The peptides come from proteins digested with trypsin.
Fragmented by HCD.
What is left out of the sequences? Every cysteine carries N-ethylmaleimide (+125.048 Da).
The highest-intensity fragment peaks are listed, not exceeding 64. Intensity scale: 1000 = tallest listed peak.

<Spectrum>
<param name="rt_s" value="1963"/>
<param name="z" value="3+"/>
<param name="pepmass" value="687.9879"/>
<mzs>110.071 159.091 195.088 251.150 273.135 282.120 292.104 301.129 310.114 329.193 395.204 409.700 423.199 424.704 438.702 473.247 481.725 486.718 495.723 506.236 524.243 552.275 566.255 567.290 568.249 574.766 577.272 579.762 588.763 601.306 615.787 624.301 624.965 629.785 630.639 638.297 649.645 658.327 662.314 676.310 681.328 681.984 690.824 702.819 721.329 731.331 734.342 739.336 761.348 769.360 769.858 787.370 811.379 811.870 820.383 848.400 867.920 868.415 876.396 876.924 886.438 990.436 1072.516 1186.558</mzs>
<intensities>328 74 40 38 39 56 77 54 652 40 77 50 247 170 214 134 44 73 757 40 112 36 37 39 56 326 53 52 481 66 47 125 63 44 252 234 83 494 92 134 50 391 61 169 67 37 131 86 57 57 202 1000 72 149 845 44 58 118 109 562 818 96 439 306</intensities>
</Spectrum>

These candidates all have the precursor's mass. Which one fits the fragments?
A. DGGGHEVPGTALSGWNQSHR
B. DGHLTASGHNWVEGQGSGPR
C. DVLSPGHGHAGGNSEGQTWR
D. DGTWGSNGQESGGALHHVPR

B - DGHLTASGHNWVEGQGSGPR.

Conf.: 0.99
Explained peaks: y3 at 329.193 | y5 at 473.247 | y6 at 601.306 | y7 at 658.327 | y8 at 787.370 | y9 at 886.438 | y10 at 1072.516 | y11 at 1186.558 | y12 2+ at 662.314 | y13 2+ at 690.824 | y14 2+ at 734.342 | y15 2+ at 769.858 | y16 2+ at 820.383 | y17 2+ at 876.924 | y18 3+ at 630.639 | y19 3+ at 649.645 | b3 at 310.114 | b4 at 423.199 | b5 at 524.243 | b8 at 739.336 | b9 at 876.396 | b9 2+ at 438.702 | b10 at 990.436 | b10 2+ at 495.723 | b11 2+ at 588.763 | b12 2+ at 638.297 | b13 2+ at 702.819 | b14 2+ at 731.331 | y8-H2O at 769.360 | y15-NH3 2+ at 761.348 | y16-H2O 2+ at 811.379 | y16-NH3 2+ at 811.870 | y17-H2O 2+ at 867.920 | b3-H2O at 292.104 | b5-H2O at 506.236 | b6-H2O at 577.272 | b8-H2O at 721.329 | b10-H2O 2+ at 486.718 | b11-H2O 2+ at 579.762 | b12-NH3 2+ at 629.785 | a3 at 282.120 | a4 at 395.204 | a9 at 848.400 | precursor-H2O 3+ at 681.984 | internal GH at 195.088 | internal HL at 251.150 | internal NW-CO at 273.135 | internal NW at 301.129 | imm H at 110.071 | imm W at 159.091 | y17-H2O 2+ isotope at 868.415